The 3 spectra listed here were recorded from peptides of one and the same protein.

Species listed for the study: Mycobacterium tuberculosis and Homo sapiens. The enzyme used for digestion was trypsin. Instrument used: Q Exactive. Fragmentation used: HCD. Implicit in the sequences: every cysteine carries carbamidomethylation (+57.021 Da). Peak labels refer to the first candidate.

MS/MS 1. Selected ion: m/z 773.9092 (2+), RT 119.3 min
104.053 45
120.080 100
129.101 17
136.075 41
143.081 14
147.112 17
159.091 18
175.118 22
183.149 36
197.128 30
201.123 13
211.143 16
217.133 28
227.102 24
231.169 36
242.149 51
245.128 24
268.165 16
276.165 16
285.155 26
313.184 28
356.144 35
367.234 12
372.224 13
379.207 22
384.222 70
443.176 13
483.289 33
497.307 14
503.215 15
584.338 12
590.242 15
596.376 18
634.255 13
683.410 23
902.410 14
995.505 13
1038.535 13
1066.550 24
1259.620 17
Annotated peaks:
231.17,y2
143.08,b2
242.15,b3
313.18,b4
384.22,b5
483.29,b6
596.38,b7
683.41,b8
1038.54,b11
201.12,internal LS
227.10,internal PE
356.14,internal PEE
443.18,internal SPEE
634.26,internal PEEFM
104.05,imm M
120.08,imm F
Rank 1: AAVAAVLSPEEFMVL 0.99

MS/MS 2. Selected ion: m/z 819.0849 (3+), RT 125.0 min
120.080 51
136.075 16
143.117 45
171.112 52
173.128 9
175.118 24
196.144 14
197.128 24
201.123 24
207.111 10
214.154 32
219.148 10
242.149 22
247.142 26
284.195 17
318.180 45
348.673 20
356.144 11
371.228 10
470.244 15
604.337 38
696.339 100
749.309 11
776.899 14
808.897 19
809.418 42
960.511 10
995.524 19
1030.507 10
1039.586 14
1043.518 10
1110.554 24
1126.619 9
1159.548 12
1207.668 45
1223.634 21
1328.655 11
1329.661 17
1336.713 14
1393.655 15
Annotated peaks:
175.12,y1
470.24,y4
696.34,y6
348.67,y6++
809.42,y7
995.52,y9
1110.55,y10
1223.63,y11
1336.71,y12
171.11,b2
284.20,b3
371.23,b4
143.12,a2
173.13,internal LS-CO
201.12,internal LS
356.14,internal PEE
749.31,internal PEEFM[+15.9949]V
120.08,imm F
Rank 1: AVLSPEEFM[+15.9949]VLLDSVLPESAHR 0.95

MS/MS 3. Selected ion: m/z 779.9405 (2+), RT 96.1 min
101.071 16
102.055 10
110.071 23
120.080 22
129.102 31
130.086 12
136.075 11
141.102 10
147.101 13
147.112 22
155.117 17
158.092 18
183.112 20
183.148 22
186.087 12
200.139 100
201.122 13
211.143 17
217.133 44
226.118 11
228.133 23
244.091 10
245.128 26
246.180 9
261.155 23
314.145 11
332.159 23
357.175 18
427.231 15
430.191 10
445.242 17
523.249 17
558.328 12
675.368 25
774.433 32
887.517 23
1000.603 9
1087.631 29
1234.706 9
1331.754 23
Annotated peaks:
147.11,y1
246.18,y2
675.37,y6
774.43,y7
887.52,y8
1000.60,y9
1087.63,y10
1234.71,y11
1331.75,y12
228.13,b2
129.10,y1-H2O
130.09,y1-NH3
200.14,a2
183.11,internal SL-H2O
183.15,internal IP-CO
201.12,internal SL
211.14,internal IP
217.13,internal PF-CO
244.09,internal QD
245.13,internal PF
332.16,internal PFS
430.19,internal VSQD
445.24,internal IPFS
558.33,internal PFSLI
101.07,imm Q
120.08,imm F
Rank 1: NIPFSLIVSQDVVK 0.99

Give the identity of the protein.
BPI fold-containing family B member 1 (BPIFB1, Q8TDL5, Homo sapiens).

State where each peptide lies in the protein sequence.
NIPFSLIVSQDVVK (277-290), AAVAAVLSPEEFMVL (291-305), AVLSPEEFMVLLDSVLPESAHR (295-316).

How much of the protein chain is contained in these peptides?
8% of the sequence (40 out of 484 residues).